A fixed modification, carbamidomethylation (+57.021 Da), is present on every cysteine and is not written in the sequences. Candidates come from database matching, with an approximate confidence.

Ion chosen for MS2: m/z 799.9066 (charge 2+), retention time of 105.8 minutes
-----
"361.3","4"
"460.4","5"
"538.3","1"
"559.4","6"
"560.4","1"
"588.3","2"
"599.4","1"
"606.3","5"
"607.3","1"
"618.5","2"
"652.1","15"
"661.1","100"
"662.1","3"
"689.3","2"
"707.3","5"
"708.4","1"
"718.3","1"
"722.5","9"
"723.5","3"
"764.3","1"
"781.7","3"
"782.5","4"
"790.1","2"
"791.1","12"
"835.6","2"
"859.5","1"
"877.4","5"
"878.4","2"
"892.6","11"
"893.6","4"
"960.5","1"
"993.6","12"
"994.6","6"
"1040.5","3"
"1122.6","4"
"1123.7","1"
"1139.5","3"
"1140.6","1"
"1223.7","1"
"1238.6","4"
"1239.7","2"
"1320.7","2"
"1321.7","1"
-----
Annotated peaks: y3 at 361.3; y4 at 460.4; y5 at 559.4; y6 at 722.5; y7 at 835.6; y8 at 892.6; y9 at 993.6; y10 at 1122.6; y12 at 1320.7; y12^2 at 661.1; b5 at 606.3; b6 at 707.3; b7 at 764.3; b8 at 877.4; b9 at 1040.5; b10 at 1139.5; b11 at 1238.6; y12-H2O^2 at 652.1; b5-H2O at 588.3; b6-H2O at 689.3; prec-H2O^2 at 791.1; y5 13C at 560.4; b5 13C at 607.3; b6 13C at 708.4; y6 13C at 723.5; b8 13C at 878.4; y8 13C at 893.6; y9 13C at 994.6; y10 13C at 1123.7; b10 13C at 1140.6; b11 13C at 1239.7; y12 13C at 1321.7
Peptide: YDPTETGLYVVSVR
Match probability: 99%
PTMs: none
Chemical formula: C72H111N17O24
Monoisotopic mass: 1597.7988 Da
Backbone bonds with an ion: 9 of 13
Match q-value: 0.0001
Measured neutral mass: 1597.799 Da

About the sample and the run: Sample source (organism): Magallana gigas. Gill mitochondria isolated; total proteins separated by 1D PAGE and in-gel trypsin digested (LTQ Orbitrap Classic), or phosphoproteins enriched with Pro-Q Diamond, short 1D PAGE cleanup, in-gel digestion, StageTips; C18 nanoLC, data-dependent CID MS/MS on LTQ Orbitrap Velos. Sample conditions: material: gill mitochondria; extract: phosphoprotein-enriched mitochondrial proteins. Peptides were generated by digestion with trypsin. Tandem mass spectra were obtained by CID. Fragment masses are of low resolution, good to about 0.5 m/z.